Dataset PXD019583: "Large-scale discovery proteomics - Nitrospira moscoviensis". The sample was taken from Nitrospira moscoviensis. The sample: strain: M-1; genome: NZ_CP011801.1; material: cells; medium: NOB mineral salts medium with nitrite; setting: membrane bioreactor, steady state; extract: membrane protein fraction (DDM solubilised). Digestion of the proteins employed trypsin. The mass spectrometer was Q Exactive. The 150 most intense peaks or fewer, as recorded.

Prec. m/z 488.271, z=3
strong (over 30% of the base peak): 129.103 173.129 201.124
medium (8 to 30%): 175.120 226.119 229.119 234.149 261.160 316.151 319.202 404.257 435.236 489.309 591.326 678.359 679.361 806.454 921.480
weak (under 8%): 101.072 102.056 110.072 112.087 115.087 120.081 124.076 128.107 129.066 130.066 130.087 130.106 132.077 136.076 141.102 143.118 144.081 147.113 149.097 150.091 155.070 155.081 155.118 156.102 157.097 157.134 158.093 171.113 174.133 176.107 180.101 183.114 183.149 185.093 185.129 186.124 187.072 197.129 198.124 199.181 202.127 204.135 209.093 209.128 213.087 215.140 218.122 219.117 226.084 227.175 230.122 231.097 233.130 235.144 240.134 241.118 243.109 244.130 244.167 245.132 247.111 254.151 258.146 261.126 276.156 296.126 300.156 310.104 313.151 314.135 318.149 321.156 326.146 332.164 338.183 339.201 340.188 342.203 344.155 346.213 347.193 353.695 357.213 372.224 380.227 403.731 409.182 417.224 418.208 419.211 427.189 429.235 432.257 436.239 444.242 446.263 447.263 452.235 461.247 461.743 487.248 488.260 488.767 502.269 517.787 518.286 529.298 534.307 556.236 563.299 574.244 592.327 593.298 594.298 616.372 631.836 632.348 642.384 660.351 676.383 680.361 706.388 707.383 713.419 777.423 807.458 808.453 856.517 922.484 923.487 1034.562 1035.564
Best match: SLDIIDKSGVPYR, secure, 99%
Molecular formula: C65H107N17O21
Monoisotopic mass: 1461.7827 Da
Share of listed intensity explained: 61%
Bonds covered: 11 of 12
Organism: Nitrospira moscoviensis
Neutral mass: 1461.791 Da
Stretches of unproven order: S1-L2
Peak annotations:
m/z 175.120: y1
m/z 338.183: y2
m/z 435.236: y3
m/z 218.122: y3^2
m/z 534.307: y4
m/z 591.326: y5
m/z 678.359: y6
m/z 806.454: y7
m/z 403.731: y7^2
m/z 921.480: y8
m/z 461.247: y8^2
m/z 1034.562: y9
m/z 517.787: y9^2
m/z 631.836: y11^2
m/z 201.124: b2
m/z 316.151: b3
m/z 429.235: b4
m/z 158.093: y1-NH3
m/z 321.156: y2-NH3
m/z 417.224: y3-H2O
m/z 418.208: y3-NH3
m/z 660.351: y6-H2O
m/z 452.235: y8-H2O^2
m/z 183.114: b2-H2O
m/z 173.129: a2
m/z 129.103: int. GV-CO
m/z 157.097: int. GV
m/z 197.129: int. VP
m/z 199.181: int. II-CO
m/z 227.175: int. II
m/z 229.119: int. LD
m/z 233.130: int. PY-CO
m/z 244.130: int. DK
m/z 254.151: int. GVP
m/z 261.126: int. PY
m/z 342.203: int. LDI
m/z 357.213: int. IDK
m/z 372.224: int. KSGV
m/z 112.087: Imm-R-NH3
m/z 136.076: Imm-Y
m/z 130.106: int. GV-CO isotope
m/z 174.133: a2 isotope
m/z 202.127: b2 isotope
m/z 230.122: int. LD isotope
m/z 245.132: int. DK isotope
m/z 419.211: y3-NH3 isotope
m/z 436.239: y3 isotope
m/z 518.286: y9^2 isotope
m/z 592.327: y5 isotope
m/z 679.361: y6 isotope
m/z 680.361: y6 2nd isotope
m/z 807.458: y7 isotope
m/z 922.484: y8 isotope
m/z 923.487: y8 2nd isotope
m/z 1035.564: y9 isotope
Probably mixed in: NQTTELALM(ox)VAEK, 3+, precursor 488.59. Ions: y1 147.113, b2 243.109, y2 276.156, b3 344.155, y3 347.193, y4 446.263, b5 574.244, y5 593.298, y7 777.423